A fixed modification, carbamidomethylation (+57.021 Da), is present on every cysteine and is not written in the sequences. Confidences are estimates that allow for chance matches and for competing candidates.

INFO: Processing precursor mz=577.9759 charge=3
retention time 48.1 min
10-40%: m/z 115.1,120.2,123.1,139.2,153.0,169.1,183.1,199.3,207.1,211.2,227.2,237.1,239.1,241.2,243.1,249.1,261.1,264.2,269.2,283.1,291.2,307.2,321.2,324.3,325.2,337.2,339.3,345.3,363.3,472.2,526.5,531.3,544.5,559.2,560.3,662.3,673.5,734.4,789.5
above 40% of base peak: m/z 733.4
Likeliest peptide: M[Oxidation]TVTLINPIAMADGLR 0.90
Chemical formula: C74H130N20O23S2
Calculated mass: 1730.9059 Da
Error: -0.0 ppm
Bond coverage: 6 of 15
Protein: Elongation factor Tu (tuf, O31297)
Protein positions: 359-374
Residues the ladder does not order: M1-T2, V3-N7, P8-I9, A12-D13, G14-R16
Fragment assignments: y(3) +GLR (345.3), y(5) +AD (531.3), y(6) +M (662.3), y(7) +A (733.4), y(9)++ +PI (472.2), b(2) +M[Oxidation]T (249.1), b(7) (789.5), y(7) iso1 (734.4)

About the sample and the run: Derived from Buchnera aphidicola str. APS (Acyrthosiphon pisum). Experimental condition: strain: APS (symbiont of Acyrthosiphon pisum); material: Buchnera cells isolated from pea aphids; host: Acyrthosiphon pisum line LSR1, 4th instar. Protease used: trypsin. The experiment used Orbitrap Fusion as its mass spectrometer. MS2 resolution: low (0.5 m/z tolerance).